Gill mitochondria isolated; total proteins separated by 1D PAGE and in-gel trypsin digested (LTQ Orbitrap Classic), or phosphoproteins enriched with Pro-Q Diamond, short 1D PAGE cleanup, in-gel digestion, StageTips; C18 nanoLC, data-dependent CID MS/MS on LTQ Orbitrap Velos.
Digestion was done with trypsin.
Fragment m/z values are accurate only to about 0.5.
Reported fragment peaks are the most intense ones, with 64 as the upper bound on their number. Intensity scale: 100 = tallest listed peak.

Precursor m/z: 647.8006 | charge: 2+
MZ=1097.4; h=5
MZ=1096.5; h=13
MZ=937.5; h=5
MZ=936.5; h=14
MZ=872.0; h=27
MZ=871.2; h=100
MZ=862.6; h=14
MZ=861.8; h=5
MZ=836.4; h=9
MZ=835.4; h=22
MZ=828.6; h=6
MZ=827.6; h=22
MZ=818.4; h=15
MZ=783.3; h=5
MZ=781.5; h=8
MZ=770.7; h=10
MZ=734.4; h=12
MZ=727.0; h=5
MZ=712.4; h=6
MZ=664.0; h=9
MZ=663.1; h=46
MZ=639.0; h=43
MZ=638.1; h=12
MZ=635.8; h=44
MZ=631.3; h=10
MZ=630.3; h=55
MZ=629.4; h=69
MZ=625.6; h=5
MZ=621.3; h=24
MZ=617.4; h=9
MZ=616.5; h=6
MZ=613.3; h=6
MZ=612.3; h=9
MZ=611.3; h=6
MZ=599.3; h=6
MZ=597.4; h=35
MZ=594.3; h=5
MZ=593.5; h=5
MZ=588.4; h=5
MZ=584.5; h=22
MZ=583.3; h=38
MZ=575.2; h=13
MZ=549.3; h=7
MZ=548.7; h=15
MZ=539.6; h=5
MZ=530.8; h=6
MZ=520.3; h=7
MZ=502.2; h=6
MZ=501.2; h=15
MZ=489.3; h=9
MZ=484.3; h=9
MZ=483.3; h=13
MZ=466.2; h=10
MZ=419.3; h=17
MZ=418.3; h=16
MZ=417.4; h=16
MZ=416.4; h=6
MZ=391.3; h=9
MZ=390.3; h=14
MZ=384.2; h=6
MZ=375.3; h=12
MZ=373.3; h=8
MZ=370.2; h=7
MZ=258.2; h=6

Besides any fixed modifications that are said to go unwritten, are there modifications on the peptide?
Yes: carbamidomethylation on C3.

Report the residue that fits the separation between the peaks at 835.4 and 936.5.
Peak-to-peak difference 101.1; matches threonine (T), residue mass 101.0.

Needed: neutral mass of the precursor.
Neutral mass = 2 × (m/z − 1.00728) = 1293.587 Da.

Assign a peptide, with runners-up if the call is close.
TPC[Carbamidomethyl]TTLTESER, 99%

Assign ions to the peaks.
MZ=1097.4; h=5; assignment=y9 isotope
MZ=1096.5; h=13; assignment=y9
MZ=937.5; h=5; assignment=y8 isotope
MZ=936.5; h=14; assignment=y8
MZ=872.0; h=27; assignment=unassigned
MZ=871.2; h=100; assignment=unassigned
MZ=862.6; h=14; assignment=unassigned
MZ=861.8; h=5; assignment=unassigned
MZ=836.4; h=9; assignment=y7 isotope
MZ=835.4; h=22; assignment=y7
MZ=828.6; h=6; assignment=unassigned
MZ=827.6; h=22; assignment=unassigned
MZ=818.4; h=15; assignment=y7-NH3
MZ=783.3; h=5; assignment=unassigned
MZ=781.5; h=8; assignment=unassigned
MZ=770.7; h=10; assignment=unassigned
MZ=734.4; h=12; assignment=y6
MZ=727.0; h=5; assignment=unassigned
MZ=712.4; h=6; assignment=unassigned
MZ=664.0; h=9; assignment=unassigned
MZ=663.1; h=46; assignment=unassigned
MZ=639.0; h=43; assignment=parent-H2O++
MZ=638.1; h=12; assignment=unassigned
MZ=635.8; h=44; assignment=unassigned
MZ=631.3; h=10; assignment=unassigned
MZ=630.3; h=55; assignment=unassigned
MZ=629.4; h=69; assignment=unassigned
MZ=625.6; h=5; assignment=unassigned
MZ=621.3; h=24; assignment=y5
MZ=617.4; h=9; assignment=unassigned
MZ=616.5; h=6; assignment=unassigned
MZ=613.3; h=6; assignment=unassigned
MZ=612.3; h=9; assignment=unassigned
MZ=611.3; h=6; assignment=unassigned
MZ=599.3; h=6; assignment=unassigned
MZ=597.4; h=35; assignment=y10++
MZ=594.3; h=5; assignment=unassigned
MZ=593.5; h=5; assignment=unassigned
MZ=588.4; h=5; assignment=unassigned
MZ=584.5; h=22; assignment=unassigned
MZ=583.3; h=38; assignment=unassigned
MZ=575.2; h=13; assignment=unassigned
MZ=549.3; h=7; assignment=unassigned
MZ=548.7; h=15; assignment=y9++
MZ=539.6; h=5; assignment=unassigned
MZ=530.8; h=6; assignment=unassigned
MZ=520.3; h=7; assignment=y4
MZ=502.2; h=6; assignment=unassigned
MZ=501.2; h=15; assignment=unassigned
MZ=489.3; h=9; assignment=unassigned
MZ=484.3; h=9; assignment=unassigned
MZ=483.3; h=13; assignment=unassigned
MZ=466.2; h=10; assignment=unassigned
MZ=419.3; h=17; assignment=unassigned
MZ=418.3; h=16; assignment=unassigned
MZ=417.4; h=16; assignment=unassigned
MZ=416.4; h=6; assignment=unassigned
MZ=391.3; h=9; assignment=unassigned
MZ=390.3; h=14; assignment=unassigned
MZ=384.2; h=6; assignment=unassigned
MZ=375.3; h=12; assignment=unassigned
MZ=373.3; h=8; assignment=y3-H2O
MZ=370.2; h=7; assignment=unassigned
MZ=258.2; h=6; assignment=unassigned

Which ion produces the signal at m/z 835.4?
m/z 835.4 is y7: the last 7 residues (TLTESER), charge 1+.

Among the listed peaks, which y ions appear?
y4, y5, y6, y7, y8, y9 and y10.

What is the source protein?
Metabotropic glutamate receptor 3 (CGI_10001665, K1RWX7), residues 377 to 387; it is shared, with other genes numbering 1.

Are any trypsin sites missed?
None present.